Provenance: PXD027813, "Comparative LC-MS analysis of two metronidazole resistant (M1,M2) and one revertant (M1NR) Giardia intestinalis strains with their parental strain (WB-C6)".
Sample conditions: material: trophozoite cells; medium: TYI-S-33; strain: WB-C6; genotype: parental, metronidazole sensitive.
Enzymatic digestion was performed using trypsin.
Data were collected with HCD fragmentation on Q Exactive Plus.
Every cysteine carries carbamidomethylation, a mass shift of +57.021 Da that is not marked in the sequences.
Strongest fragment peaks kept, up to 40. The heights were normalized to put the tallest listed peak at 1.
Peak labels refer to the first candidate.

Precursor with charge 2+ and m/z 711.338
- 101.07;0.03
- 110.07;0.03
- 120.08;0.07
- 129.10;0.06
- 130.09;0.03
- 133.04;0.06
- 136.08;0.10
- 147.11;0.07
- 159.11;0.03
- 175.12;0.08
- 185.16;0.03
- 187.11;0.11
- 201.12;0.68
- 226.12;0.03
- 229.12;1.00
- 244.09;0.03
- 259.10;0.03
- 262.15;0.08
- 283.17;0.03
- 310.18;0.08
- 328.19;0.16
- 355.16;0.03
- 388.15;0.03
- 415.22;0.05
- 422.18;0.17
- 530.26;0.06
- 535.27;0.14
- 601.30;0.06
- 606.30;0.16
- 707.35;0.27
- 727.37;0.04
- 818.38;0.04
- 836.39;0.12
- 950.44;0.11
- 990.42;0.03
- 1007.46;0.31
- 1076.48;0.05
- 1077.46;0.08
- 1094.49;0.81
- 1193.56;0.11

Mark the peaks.
175.12	y1 +R
262.15	y2 +S
422.18	y3 +C
535.27	y4 +L
606.30	y5 +A
707.35	y6 +T
836.39	y7 +E
950.44	y8 +N
1007.46	y9 +G
1094.49	y10 +S
1193.56	y11 +V
229.12	b2 +DL
328.19	b3 +V
415.22	b4 +S
818.38	y7-H2O
1076.48	y10-H2O
1077.46	y10-NH3
310.18	b3-H2O
201.12	a2
159.11	internal VS-CO
187.11	internal VS
244.09	internal NE
259.10	internal SGN
388.15	internal SGNE
133.04	imm C(cam)

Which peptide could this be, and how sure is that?
DLVSGNETALCSR (firm, 99%)

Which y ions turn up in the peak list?
y1, y2, y3, y4, y5, y6, y7, y8, y9, y10 and y11.